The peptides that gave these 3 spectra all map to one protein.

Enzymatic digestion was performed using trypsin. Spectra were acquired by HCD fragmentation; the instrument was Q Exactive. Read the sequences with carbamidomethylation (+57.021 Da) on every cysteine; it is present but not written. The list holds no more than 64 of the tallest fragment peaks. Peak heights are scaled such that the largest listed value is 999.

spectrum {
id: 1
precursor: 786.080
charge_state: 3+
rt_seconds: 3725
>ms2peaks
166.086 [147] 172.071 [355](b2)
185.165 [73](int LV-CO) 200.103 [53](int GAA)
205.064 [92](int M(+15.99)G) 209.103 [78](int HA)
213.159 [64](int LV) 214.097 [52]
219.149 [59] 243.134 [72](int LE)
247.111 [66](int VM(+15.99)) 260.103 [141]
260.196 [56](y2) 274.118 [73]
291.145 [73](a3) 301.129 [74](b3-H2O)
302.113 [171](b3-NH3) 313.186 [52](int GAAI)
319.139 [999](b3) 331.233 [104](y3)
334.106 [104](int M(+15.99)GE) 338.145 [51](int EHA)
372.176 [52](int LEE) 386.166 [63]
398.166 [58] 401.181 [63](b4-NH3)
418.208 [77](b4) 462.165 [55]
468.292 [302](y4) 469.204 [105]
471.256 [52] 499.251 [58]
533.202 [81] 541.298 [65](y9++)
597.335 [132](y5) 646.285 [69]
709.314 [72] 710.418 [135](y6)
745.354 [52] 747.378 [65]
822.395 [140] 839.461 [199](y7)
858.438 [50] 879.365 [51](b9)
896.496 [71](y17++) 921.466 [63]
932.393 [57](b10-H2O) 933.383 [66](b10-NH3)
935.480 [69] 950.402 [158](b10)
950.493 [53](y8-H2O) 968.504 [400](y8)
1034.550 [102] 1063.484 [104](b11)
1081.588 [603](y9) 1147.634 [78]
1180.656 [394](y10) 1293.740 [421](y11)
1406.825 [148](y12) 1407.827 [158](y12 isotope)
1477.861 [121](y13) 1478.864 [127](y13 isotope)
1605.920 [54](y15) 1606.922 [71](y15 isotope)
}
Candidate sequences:
1. NGFVM(+15.99)GEGAAILVLEELEHALK	99%

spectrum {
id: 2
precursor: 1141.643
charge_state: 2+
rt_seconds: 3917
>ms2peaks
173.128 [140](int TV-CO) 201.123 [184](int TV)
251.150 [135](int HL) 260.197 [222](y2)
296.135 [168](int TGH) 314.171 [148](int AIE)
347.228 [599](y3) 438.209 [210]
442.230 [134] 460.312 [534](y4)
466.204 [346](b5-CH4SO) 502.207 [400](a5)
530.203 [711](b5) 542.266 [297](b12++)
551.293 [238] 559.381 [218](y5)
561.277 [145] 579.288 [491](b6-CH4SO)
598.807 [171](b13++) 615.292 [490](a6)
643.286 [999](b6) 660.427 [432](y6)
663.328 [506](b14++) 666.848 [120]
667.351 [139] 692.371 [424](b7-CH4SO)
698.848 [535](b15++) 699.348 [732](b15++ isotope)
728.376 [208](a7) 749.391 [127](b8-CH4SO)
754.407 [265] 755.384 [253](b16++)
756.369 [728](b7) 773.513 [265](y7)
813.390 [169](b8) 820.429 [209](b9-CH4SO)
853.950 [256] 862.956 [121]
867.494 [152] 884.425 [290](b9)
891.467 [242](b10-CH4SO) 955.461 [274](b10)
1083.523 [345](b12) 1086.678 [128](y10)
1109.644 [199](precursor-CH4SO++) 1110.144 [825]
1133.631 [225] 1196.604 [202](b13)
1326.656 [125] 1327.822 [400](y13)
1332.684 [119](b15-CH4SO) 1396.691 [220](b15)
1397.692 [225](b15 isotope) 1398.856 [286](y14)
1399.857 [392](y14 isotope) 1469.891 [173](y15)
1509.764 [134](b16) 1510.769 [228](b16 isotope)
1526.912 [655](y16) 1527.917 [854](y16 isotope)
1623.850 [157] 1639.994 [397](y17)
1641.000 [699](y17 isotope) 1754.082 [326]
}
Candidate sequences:
1. SM(+15.99)TGHLLGAAGAIEAIITVLSIK	99%

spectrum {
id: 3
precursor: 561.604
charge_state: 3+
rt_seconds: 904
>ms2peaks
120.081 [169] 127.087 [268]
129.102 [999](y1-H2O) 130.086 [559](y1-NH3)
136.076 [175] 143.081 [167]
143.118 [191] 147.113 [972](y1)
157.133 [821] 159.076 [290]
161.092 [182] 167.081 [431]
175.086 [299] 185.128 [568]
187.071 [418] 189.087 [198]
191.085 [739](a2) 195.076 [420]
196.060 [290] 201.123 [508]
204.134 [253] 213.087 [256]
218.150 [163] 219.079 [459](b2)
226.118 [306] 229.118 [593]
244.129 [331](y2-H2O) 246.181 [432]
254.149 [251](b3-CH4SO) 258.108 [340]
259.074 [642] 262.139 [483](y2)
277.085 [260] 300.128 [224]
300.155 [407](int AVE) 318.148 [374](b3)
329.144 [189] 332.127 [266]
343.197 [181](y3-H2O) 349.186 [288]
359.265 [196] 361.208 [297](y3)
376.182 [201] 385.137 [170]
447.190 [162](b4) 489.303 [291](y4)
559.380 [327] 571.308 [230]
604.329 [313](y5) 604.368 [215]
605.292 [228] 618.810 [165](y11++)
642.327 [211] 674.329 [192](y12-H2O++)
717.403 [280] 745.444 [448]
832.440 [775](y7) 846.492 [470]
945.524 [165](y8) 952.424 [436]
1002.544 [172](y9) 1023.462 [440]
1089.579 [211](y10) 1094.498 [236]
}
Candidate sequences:
1. M(+15.99)AVEM(+15.99)SGLDLDKVDK	99%

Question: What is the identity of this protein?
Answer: 3-oxoacyl-[acyl-carrier-protein] synthase 2 (Cthe_0932, A3DDY7, Acetivibrio thermocellus).

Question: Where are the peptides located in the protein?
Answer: MAVEMSGLDLDKVDK (83-97), NGFVMGEGAAILVLEELEHALK (226-247), SMTGHLLGAAGAIEAIITVLSIK (335-357).

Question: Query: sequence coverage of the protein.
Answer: The peptides cover 60 of the 411 residues, i.e. 15%.